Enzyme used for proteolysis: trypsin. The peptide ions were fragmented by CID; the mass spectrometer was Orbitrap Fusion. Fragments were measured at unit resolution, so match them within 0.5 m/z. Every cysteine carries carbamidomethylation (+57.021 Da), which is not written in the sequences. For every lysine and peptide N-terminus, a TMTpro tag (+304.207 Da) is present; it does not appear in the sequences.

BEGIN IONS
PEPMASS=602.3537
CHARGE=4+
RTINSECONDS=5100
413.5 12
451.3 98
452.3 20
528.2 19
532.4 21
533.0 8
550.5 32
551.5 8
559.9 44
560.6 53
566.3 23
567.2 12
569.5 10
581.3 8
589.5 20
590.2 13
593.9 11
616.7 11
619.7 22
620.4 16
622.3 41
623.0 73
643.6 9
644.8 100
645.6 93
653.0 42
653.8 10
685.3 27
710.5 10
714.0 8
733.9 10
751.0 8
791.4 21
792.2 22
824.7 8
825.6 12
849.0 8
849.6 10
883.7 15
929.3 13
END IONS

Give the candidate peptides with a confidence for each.
KQPTPQPPVDCVK
P(correct): 0.99

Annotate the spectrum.
b6(2+): 644.8
y1: 451.3
y7(2+): 559.9
y2: 550.5
b4(2+) or y2-18: 532.4
b9(2+): 791.4
y1 M+1: 452.3
b11(2+): 929.3
y4(2+): 413.5
y4: 825.6
y3: 710.5
y2 M+1: 551.5
b10(2+): 849.0

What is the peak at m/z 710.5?
That peak, m/z 710.5, is y3: the last 3 residues (CVK), charge 1+.

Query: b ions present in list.
b6, b9, b10 and b11.

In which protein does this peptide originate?
Loricrin (LORICRIN, P23490), residues 6 to 18.